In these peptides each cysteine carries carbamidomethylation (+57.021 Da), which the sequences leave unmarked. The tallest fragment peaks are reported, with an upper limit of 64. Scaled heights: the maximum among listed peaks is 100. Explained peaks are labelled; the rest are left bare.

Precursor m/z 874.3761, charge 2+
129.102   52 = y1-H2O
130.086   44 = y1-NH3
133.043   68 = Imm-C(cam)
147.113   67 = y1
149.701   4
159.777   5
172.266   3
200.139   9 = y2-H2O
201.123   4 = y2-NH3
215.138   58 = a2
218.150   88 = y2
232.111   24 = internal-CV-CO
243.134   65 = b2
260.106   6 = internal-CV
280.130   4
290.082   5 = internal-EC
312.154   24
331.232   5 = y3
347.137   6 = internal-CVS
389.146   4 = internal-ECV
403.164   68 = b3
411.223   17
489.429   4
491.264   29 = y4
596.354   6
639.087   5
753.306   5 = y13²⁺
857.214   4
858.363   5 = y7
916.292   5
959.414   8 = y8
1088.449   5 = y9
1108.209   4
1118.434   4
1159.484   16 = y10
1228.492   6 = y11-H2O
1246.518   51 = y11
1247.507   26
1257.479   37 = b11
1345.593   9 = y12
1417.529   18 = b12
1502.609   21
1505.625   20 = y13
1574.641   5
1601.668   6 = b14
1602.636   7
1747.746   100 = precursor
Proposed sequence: IECVSAETTEDCIAK, carrying a sodium ion in place of a proton (+21.982 Da) at an undetermined site
Certainty: good
From protein: Serotransferrin (TF, P02787); Residues: 385-399; Protein's organism: Homo sapiens

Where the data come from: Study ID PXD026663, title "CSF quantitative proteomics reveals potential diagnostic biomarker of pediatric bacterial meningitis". Sample organism: Homo sapiens. Recorded for this sample: material: cerebrospinal fluid. Peptides were produced with trypsin as the protease. The mass spectrometer used for acquisition was Q Exactive. Where isotope peaks gave a fragment's charge, it was converted to its singly charged m/z.